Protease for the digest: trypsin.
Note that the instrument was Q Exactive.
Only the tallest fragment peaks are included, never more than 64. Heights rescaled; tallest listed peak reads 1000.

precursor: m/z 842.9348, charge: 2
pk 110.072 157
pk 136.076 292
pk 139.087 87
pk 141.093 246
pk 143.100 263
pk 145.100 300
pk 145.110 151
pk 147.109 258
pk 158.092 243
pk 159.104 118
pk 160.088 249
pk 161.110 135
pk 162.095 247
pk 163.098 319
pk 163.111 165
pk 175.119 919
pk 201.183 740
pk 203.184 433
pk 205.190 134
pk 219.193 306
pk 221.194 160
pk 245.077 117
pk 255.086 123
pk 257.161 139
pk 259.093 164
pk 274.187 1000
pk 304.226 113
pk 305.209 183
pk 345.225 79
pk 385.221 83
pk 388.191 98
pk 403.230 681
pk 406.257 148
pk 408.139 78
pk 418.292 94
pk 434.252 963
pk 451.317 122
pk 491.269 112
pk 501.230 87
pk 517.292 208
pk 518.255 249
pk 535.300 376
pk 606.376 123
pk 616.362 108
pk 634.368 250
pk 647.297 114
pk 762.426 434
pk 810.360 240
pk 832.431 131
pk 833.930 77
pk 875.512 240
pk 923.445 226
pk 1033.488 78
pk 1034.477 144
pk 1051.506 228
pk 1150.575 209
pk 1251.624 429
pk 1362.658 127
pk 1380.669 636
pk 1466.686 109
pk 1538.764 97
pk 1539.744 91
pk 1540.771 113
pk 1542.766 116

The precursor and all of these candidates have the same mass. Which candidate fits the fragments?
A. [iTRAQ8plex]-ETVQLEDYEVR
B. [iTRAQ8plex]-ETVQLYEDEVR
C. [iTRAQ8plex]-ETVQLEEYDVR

[iTRAQ8plex]-ETVQLYEDEVR, candidate B. Number of matched b and y ions: 13 for A, 15 for B and 12 for C.

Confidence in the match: confident
Fragment assignments:
175.119: y1+
274.187: y2+
403.230: y3+
518.255: y4+
647.297: y5+
810.360: y6+
923.445: y7+
1051.506: y8+
1150.575: y9+
1251.624: y10+
434.252: b1+
535.300: b2+
634.368: b3+
762.426: b4+
875.512: b5+
158.092: y1-NH3+
257.161: y2-NH3+
385.221: y3-H2O+
501.230: y4-NH3+
1033.488: y8-H2O+
1034.477: y8-NH3+
517.292: b2-H2O+
616.362: b3-H2O+
406.257: a1+
606.376: a3+
833.930: prec-H2O++
245.077: internal ED
408.139: internal YED
136.076: immonium Y